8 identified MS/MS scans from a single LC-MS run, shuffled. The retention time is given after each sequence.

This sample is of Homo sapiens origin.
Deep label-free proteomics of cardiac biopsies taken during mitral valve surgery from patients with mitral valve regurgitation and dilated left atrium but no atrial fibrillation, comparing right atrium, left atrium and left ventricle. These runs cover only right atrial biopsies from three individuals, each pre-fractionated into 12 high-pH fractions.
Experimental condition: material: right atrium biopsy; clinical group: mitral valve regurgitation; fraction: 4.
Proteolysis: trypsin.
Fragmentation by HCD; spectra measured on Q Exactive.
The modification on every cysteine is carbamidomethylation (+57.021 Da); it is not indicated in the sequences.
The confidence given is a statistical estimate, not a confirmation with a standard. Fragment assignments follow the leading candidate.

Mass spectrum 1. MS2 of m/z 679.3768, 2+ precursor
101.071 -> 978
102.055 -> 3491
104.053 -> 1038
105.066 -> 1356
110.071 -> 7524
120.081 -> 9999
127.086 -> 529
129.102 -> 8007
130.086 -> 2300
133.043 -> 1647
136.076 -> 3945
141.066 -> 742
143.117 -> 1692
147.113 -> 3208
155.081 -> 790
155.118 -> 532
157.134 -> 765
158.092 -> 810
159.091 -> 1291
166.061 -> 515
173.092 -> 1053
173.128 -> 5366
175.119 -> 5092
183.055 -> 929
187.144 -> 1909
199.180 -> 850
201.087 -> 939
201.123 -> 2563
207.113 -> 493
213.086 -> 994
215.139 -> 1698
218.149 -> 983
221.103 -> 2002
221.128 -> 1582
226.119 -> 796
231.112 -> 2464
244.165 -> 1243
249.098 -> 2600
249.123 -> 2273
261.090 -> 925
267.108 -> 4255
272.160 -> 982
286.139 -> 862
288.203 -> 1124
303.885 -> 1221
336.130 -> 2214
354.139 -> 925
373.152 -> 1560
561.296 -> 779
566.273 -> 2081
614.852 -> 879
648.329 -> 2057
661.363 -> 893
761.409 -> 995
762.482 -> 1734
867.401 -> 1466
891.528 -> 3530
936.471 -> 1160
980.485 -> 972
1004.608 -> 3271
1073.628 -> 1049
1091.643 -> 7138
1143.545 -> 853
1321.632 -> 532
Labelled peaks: 102.055 is a1, 110.071 is immonium H, 120.081 is immonium F, 158.092 is y1-NH3, 173.128 is SI-CO internal, 175.119 is y1, 201.123 is SI internal, 221.128 is TF-CO internal, 231.112 is TF-H2O internal, 249.098 is b2-H2O, 249.123 is TF internal, 267.108 is b2, 288.203 is y2, 336.130 is b3-H2O, 354.139 is b3, 614.852 is y10++, 762.482 is y6, 891.528 is y7, 1004.608 is y8, 1073.628 is y9-H2O, 1091.643 is y9
Best candidate: EHSIETFLILR (prob. 0.99)
RT: 52.0 min

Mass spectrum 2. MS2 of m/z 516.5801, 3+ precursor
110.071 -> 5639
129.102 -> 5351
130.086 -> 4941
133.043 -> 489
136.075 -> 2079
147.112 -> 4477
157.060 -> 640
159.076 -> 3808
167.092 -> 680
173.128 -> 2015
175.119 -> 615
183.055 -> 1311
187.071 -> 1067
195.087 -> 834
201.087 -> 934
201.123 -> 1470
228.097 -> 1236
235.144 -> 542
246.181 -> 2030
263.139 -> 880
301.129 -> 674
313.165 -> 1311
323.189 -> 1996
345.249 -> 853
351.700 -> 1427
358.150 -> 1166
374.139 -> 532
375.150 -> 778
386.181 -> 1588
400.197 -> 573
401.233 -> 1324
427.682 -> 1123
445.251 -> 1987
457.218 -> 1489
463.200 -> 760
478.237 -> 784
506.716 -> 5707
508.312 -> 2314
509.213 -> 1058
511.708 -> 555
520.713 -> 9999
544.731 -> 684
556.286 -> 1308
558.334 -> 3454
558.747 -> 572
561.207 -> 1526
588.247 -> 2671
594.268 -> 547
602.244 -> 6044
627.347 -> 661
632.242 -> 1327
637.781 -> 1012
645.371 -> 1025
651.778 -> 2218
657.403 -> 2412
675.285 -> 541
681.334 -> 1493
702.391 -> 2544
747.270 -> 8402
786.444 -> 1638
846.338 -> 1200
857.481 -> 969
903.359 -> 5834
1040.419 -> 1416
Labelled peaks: 110.071 is immonium H, 129.102 is y1-H2O, 130.086 is y1-NH3, 133.043 is immonium C(cam), 136.075 is immonium Y, 147.112 is y1, 159.076 is a2, 167.092 is GH-CO internal, 173.128 is y3++, 187.071 is b2, 195.087 is GH internal, 235.144 is YV-CO internal, 246.181 is y2, 263.139 is YV internal, 301.129 is HY internal, 323.189 is y5++, 345.249 is y3, 351.700 is y6++, 358.150 is GHY internal, 374.139 is b6++, 400.197 is HYV internal, 401.233 is y7++, 457.218 is VGHY internal, 478.237 is y12+++, 508.312 is y4, 511.708 is b9-H2O++, 520.713 is b9++, 561.207 is CRED internal, 602.244 is b10++, 632.242 is b5, 645.371 is y5, 651.778 is b11++, 681.334 is y11++, 702.391 is y6, 747.270 is b6, 846.338 is b7, 903.359 is b8, 1040.419 is b9
Best candidate: DACREDVGHYVVK (prob. 0.99)
Probably mixed in: SSAEVIAQAR [z=2] - 175.119 is y1, 375.150 is b4, 445.251 is y4, 558.334 is y5, 657.403 is y6, 786.444 is y7, 857.481 is y8
RT: 18.5 min

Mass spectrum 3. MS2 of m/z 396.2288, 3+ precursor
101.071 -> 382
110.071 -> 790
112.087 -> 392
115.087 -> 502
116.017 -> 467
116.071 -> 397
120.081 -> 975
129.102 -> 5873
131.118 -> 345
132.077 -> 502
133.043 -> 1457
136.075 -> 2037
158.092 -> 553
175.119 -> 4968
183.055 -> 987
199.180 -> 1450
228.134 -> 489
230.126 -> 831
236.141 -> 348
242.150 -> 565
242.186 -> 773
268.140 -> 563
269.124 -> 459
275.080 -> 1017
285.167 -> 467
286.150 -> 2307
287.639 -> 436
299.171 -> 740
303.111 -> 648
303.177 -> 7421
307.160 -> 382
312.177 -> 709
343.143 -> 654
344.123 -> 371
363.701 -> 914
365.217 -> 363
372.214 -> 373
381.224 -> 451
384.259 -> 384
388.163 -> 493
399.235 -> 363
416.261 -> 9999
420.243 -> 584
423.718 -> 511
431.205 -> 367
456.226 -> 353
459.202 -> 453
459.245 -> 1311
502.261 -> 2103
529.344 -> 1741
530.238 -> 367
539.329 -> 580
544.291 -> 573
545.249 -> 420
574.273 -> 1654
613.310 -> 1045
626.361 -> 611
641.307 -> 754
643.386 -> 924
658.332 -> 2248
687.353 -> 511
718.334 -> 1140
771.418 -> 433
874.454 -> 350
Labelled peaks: 101.071 is immonium Q, 112.087 is immonium R-NH3, 133.043 is immonium C(cam), 158.092 is y1-NH3, 175.119 is y1, 228.134 is NL internal, 242.150 is LQ internal, 242.186 is b2, 275.080 is CN internal, 285.167 is y2-H2O, 286.150 is y2-NH3, 303.111 is AAC internal, 303.177 is y2, 384.259 is b4, 388.163 is CNL internal, 399.235 is y3-NH3, 416.261 is y3, 431.205 is KAAC internal, 459.202 is ACNL internal, 529.344 is y4, 544.291 is b5, 626.361 is y5-NH3, 641.307 is b6-NH3, 643.386 is y5, 658.332 is b6, 771.418 is b7, 874.454 is y7
Best candidate: LKAACNLLQR (prob. 0.95); KLAACNLLQR (prob. 0.05)
RT: 22.3 min

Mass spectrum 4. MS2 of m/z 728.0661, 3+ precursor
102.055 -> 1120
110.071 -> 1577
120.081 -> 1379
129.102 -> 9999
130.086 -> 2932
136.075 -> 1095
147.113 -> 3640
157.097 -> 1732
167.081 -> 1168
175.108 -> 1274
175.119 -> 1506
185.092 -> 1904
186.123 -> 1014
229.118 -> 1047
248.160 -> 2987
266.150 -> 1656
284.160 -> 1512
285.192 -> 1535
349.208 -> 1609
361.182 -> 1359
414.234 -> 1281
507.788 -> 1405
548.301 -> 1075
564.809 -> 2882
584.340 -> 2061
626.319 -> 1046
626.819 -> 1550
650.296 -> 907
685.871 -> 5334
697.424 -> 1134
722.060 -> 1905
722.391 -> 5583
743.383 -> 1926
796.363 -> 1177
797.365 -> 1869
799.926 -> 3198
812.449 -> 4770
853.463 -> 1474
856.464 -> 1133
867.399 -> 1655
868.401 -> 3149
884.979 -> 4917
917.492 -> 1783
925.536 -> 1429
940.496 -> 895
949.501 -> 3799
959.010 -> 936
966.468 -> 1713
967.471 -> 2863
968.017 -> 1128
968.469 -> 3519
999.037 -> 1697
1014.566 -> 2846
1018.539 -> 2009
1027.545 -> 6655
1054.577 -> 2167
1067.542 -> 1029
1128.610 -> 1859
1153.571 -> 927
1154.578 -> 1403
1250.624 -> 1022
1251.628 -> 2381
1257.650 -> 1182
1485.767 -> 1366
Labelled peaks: 102.055 is immonium E, 129.102 is y1-H2O, 130.086 is y1-NH3, 147.113 is y1, 157.097 is GV internal, 175.108 is y3++, 186.123 is b2, 229.118 is VE internal, 248.160 is y2, 284.160 is b6-NH3++, 285.192 is b3, 349.208 is y3, 414.234 is b4, 507.788 is y9++, 548.301 is y5, 564.809 is y10++, 584.340 is b6, 685.871 is y12++, 697.424 is b7, 722.060 is precursor-H2O+++, 722.391 is precursor-NH3+++, 743.383 is y13++, 799.926 is y14++, 812.449 is b8, 853.463 is b16++, 856.464 is y15++, 884.979 is y16++, 917.492 is b17++, 925.536 is b9, 940.496 is y17-H2O++, 949.501 is y17++, 959.010 is b18-H2O++, 968.017 is b18++, 999.037 is y18++, 1014.566 is y9, 1018.539 is b19++, 1027.545 is y19++, 1054.577 is b10, 1128.610 is y10, 1257.650 is y11, 1485.767 is y13
Best candidate: KGVEGLIDIENPNRVAQTTK (prob. 0.99)
RT: 38.5 min

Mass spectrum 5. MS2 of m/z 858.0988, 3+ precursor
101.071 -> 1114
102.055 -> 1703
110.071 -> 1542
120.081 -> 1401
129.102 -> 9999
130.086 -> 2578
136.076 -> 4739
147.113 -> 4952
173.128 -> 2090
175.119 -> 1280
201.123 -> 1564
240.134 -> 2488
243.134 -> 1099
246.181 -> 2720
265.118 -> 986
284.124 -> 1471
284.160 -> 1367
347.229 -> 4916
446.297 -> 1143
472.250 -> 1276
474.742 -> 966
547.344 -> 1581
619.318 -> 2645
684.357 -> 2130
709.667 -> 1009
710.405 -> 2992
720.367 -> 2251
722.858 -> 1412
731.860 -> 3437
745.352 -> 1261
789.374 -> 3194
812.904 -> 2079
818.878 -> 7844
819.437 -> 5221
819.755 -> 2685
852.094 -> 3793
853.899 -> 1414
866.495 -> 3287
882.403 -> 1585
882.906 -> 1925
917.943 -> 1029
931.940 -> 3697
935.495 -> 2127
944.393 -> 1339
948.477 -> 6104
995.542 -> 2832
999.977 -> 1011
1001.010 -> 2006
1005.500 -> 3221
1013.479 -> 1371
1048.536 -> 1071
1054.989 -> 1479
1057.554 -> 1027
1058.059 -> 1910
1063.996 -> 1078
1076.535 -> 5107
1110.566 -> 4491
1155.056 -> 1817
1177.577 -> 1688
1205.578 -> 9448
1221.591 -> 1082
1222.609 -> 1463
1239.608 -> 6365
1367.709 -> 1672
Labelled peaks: 102.055 is immonium E, 120.081 is immonium F, 129.102 is y1-H2O, 130.086 is y1-NH3, 136.076 is immonium Y, 147.113 is y1, 173.128 is SI-CO internal, 201.123 is SI internal, 246.181 is y2, 265.118 is YT internal, 347.229 is y3, 446.297 is y4, 472.250 is b4, 474.742 is b8++, 547.344 is y5, 619.318 is b5, 684.357 is y12++, 710.405 is y6, 720.367 is b6, 722.858 is b13-H2O++, 731.860 is b13++, 789.374 is b14++, 812.904 is y15++, 819.437 is b7, 819.755 is y22+++, 852.094 is precursor-H2O+++, 853.899 is b15++, 866.495 is y8, 882.403 is b16++, 882.906 is b16++ M+1, 931.940 is b17++, 948.477 is b8, 995.542 is y9, 1005.500 is b9, 1013.479 is b18++, 1048.536 is a10, 1054.989 is b19-H2O++, 1063.996 is b19++, 1076.535 is b10, 1110.566 is y10, 1155.056 is b21-H2O++, 1177.577 is a11, 1205.578 is b11, 1221.591 is y11-H2O, 1239.608 is y11, 1367.709 is y12
Best candidate: DRSIFTVEGAEKEDEGVYTVTVK (prob. 0.99)
RT: 48.4 min

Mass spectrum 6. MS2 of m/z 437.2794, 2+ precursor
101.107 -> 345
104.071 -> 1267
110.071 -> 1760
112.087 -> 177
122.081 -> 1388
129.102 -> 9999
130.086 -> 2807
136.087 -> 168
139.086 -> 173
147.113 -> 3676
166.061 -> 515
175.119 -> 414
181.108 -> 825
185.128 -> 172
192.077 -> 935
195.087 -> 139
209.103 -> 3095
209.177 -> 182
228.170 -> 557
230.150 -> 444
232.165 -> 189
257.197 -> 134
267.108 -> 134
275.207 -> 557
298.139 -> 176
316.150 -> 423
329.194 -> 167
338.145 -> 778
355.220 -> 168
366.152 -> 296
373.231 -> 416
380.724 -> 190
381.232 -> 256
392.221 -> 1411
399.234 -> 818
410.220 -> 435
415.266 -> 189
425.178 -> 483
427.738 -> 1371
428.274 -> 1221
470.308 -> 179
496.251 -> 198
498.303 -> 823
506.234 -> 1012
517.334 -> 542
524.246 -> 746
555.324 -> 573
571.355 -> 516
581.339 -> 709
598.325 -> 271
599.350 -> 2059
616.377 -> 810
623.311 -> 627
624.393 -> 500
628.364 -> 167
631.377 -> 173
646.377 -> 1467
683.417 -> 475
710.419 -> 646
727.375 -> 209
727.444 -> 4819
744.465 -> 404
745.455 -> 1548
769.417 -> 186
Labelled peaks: 101.107 is immonium K, 112.087 is immonium R-NH3, 129.102 is y1-H2O, 130.086 is y1-NH3, 147.113 is y1, 257.197 is y2-H2O, 275.207 is y2, 355.220 is b6-H2O++, 399.234 is b3, 428.274 is precursor-H2O++, 470.308 is a4, 498.303 is b4, 571.355 is a5, 581.339 is b5-H2O, 599.350 is b5, 710.419 is b6-NH3, 727.444 is b6
Best candidate: RIEVTKK (prob. 0.85)
RT: 0.2 min

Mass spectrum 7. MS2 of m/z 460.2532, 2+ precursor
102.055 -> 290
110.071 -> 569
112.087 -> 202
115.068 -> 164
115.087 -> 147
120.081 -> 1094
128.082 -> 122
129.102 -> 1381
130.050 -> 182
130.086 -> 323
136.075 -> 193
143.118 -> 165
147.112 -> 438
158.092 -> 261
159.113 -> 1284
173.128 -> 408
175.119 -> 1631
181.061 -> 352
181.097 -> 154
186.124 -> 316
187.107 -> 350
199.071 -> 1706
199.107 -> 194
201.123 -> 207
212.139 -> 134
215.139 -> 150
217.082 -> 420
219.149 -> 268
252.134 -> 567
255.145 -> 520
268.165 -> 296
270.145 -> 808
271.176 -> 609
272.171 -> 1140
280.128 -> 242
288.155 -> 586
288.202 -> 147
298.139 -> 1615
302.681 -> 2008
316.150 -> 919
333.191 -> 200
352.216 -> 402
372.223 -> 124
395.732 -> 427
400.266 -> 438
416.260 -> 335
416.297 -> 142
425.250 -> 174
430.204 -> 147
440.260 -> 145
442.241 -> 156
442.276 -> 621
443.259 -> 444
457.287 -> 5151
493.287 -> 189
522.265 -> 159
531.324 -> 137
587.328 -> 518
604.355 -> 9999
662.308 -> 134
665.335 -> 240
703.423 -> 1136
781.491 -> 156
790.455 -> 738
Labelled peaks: 102.055 is a1, 112.087 is immonium R-NH3, 120.081 is immonium F, 130.050 is b1, 158.092 is y1-NH3, 159.113 is SV-CO internal, 175.119 is y1, 186.124 is GK internal, 187.107 is SV internal, 199.071 is b2-H2O, 217.082 is b2, 255.145 is y2-NH3, 272.171 is y2, 288.155 is a3, 298.139 is b3-H2O, 302.681 is y5++, 316.150 is b3, 333.191 is FGK internal, 352.216 is y6++, 395.732 is y7++, 400.266 is y3, 440.260 is y4-NH3, 457.287 is y4, 587.328 is y5-NH3, 604.355 is y5, 703.423 is y6, 790.455 is y7
Best candidate: [Acetyl]-SSVFGKPR (prob. 0.99)
RT: 21.9 min

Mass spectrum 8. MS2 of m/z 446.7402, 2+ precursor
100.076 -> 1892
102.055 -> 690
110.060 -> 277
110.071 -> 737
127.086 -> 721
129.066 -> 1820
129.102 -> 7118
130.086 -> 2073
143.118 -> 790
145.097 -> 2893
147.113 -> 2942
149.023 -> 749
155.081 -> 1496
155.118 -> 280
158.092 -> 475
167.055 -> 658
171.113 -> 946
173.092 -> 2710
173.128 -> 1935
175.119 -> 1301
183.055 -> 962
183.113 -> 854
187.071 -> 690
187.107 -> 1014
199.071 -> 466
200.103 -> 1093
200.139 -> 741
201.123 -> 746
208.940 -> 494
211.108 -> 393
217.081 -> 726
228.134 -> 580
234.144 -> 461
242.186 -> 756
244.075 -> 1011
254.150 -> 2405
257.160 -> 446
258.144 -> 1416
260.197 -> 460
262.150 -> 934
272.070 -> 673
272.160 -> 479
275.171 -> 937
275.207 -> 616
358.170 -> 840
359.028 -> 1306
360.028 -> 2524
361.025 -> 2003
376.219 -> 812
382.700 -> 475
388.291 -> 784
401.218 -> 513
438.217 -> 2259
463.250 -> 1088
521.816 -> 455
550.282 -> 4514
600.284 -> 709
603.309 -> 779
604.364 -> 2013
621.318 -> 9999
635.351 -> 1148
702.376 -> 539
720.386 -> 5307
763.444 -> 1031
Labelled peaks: 129.102 is y1-H2O, 130.086 is y1-NH3, 143.118 is VA-CO internal, 145.097 is a2, 147.113 is y1, 155.081 is b2-H2O, 171.113 is VA internal, 173.092 is b2, 173.128 is TV-CO internal, 183.113 is TV-H2O internal, 201.123 is TV internal, 254.150 is b3-H2O, 257.160 is y2-H2O, 258.144 is y2-NH3, 272.160 is b3, 275.171 is y2, 376.219 is y3, 463.250 is y4, 550.282 is y5, 603.309 is y6-H2O, 621.318 is y6, 702.376 is y7-H2O, 720.386 is y7
Best candidate: ATVASSTQK (prob. 0.99)
RT: 1.7 min